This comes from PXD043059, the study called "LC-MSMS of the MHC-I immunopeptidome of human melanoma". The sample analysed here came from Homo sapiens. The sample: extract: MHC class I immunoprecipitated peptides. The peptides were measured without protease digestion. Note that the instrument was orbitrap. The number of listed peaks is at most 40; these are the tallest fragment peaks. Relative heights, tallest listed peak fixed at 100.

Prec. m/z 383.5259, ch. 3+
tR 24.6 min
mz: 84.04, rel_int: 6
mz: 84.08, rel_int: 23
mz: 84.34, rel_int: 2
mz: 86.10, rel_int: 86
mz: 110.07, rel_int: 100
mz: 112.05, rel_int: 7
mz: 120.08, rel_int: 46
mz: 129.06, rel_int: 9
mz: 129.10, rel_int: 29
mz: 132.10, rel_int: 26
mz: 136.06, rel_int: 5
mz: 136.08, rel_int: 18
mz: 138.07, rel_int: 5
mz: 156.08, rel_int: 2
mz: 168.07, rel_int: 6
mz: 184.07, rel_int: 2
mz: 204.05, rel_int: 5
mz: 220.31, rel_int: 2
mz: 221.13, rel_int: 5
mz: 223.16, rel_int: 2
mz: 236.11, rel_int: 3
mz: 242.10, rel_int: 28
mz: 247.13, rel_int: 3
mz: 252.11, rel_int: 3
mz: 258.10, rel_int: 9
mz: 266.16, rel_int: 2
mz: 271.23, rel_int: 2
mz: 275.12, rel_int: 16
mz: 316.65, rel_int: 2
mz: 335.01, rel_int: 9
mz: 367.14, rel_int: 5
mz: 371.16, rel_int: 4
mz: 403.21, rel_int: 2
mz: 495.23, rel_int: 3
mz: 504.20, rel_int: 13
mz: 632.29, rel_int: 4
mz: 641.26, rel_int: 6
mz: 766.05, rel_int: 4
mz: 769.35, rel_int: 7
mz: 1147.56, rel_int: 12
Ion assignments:
y1 132.10
b2 275.12
b2++ 138.07
b4 504.20
b5 641.26
b6 769.35
b3-H2O 371.16
a2 247.13
int. HN 252.11
int. HK 266.16
int. HND 367.14
int. NDHK 495.23
K-NH3 immonium 84.08
L/I immonium 86.10
H immonium 110.07
F immonium 120.08
What it could be:
  HHNDHKTFI	99%
PTMs: none | Calculated mass: 1147.5523 Da | Precursor error: +3.1 ppm | Share of listed intensity explained: 66% | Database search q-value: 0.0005 | Protein: Cytoplasmic aconitate hydratase (ACO1, P21399) | Location: 408-416 | Protein's organism: Homo sapiens